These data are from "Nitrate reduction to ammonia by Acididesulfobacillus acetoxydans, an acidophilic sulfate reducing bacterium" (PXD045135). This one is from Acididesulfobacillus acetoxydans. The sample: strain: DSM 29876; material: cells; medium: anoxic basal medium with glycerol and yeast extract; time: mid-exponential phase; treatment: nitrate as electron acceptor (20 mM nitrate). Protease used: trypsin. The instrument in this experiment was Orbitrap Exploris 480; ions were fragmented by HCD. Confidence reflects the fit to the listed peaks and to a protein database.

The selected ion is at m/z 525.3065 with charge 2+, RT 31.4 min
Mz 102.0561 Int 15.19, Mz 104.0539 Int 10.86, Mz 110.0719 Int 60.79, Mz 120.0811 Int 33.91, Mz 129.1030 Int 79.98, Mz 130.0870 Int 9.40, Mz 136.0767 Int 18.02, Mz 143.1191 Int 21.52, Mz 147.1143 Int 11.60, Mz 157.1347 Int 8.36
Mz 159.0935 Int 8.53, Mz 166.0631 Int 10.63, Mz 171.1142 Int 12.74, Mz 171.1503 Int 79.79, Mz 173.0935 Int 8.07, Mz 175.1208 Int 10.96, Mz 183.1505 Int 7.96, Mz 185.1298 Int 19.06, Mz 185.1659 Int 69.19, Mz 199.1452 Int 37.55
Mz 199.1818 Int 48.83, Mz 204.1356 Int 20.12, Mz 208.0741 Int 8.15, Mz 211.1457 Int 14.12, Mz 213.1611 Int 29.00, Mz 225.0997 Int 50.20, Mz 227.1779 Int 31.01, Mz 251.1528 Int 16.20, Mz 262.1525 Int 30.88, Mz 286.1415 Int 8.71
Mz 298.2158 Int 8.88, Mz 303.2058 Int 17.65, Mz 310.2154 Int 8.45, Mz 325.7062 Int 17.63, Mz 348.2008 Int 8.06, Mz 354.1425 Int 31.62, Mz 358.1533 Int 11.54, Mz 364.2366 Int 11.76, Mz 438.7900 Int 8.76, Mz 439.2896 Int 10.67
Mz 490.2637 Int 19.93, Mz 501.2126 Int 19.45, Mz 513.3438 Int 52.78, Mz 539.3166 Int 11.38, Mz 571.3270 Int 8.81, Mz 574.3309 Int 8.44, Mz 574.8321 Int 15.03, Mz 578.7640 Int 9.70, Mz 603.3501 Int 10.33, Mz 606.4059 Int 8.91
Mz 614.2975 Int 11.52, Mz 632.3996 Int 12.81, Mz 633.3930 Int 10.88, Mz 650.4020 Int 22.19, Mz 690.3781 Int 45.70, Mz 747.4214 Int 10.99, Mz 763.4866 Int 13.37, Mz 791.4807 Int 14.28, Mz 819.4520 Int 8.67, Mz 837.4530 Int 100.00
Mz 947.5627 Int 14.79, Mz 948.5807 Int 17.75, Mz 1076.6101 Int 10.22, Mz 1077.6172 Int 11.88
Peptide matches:
1. VIFSILDSR (prob. 99%)
Chemical formula: C48H80N12O14 | Calculated mass: 1048.5917 Da | Error: +6.4 ppm | Matched intensity: 25% | Cleavages seen: 6 of 8 | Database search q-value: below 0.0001 | Source protein: DNA primase (dnaG, A0A8S0XDF1) | Neutral mass: 1048.598 Da | Order not fixed by the main ion series: V1-I2, L6-D7
Peak assignments:
Mz 102.0561 Int 15.19 (?), Mz 104.0539 Int 10.86 (?), Mz 110.0719 Int 60.79 (?), Mz 120.0811 Int 33.91 (imm(F)), Mz 129.1030 Int 79.98 (?), Mz 130.0870 Int 9.40 (?), Mz 136.0767 Int 18.02 (?), Mz 143.1191 Int 21.52 (?), Mz 147.1143 Int 11.60 (?), Mz 157.1347 Int 8.36 (?)
Mz 159.0935 Int 8.53 (?), Mz 166.0631 Int 10.63 (?), Mz 171.1142 Int 12.74 (?), Mz 171.1503 Int 79.79 (?), Mz 173.0935 Int 8.07 (?), Mz 175.1208 Int 10.96 (y1), Mz 183.1505 Int 7.96 (?), Mz 185.1298 Int 19.06 (?), Mz 185.1659 Int 69.19 (a2), Mz 199.1452 Int 37.55 (?)
Mz 199.1818 Int 48.83 (?), Mz 204.1356 Int 20.12 (?), Mz 208.0741 Int 8.15 (?), Mz 211.1457 Int 14.12 (?), Mz 213.1611 Int 29.00 (b2), Mz 225.0997 Int 50.20 (?), Mz 227.1779 Int 31.01 (?), Mz 251.1528 Int 16.20 (?), Mz 262.1525 Int 30.88 (y2), Mz 286.1415 Int 8.71 (?)
Mz 298.2158 Int 8.88 (?), Mz 303.2058 Int 17.65 (?), Mz 310.2154 Int 8.45 (?), Mz 325.7062 Int 17.63 (?), Mz 348.2008 Int 8.06 (?), Mz 354.1425 Int 31.62 (?), Mz 358.1533 Int 11.54 (?), Mz 364.2366 Int 11.76 (?), Mz 438.7900 Int 8.76 (?), Mz 439.2896 Int 10.67 (?)
Mz 490.2637 Int 19.93 (y4), Mz 501.2126 Int 19.45 (?), Mz 513.3438 Int 52.78 (?), Mz 539.3166 Int 11.38 (?), Mz 571.3270 Int 8.81 (?), Mz 574.3309 Int 8.44 (?), Mz 574.8321 Int 15.03 (?), Mz 578.7640 Int 9.70 (?), Mz 603.3501 Int 10.33 (y5), Mz 606.4059 Int 8.91 (?)
Mz 614.2975 Int 11.52 (?), Mz 632.3996 Int 12.81 (?), Mz 633.3930 Int 10.88 (?), Mz 650.4020 Int 22.19 (?), Mz 690.3781 Int 45.70 (y6), Mz 747.4214 Int 10.99 (?), Mz 763.4866 Int 13.37 (?), Mz 791.4807 Int 14.28 (?), Mz 819.4520 Int 8.67 (?), Mz 837.4530 Int 100.00 (y7)
Mz 947.5627 Int 14.79 (?), Mz 948.5807 Int 17.75 (?), Mz 1076.6101 Int 10.22 (?), Mz 1077.6172 Int 11.88 (?)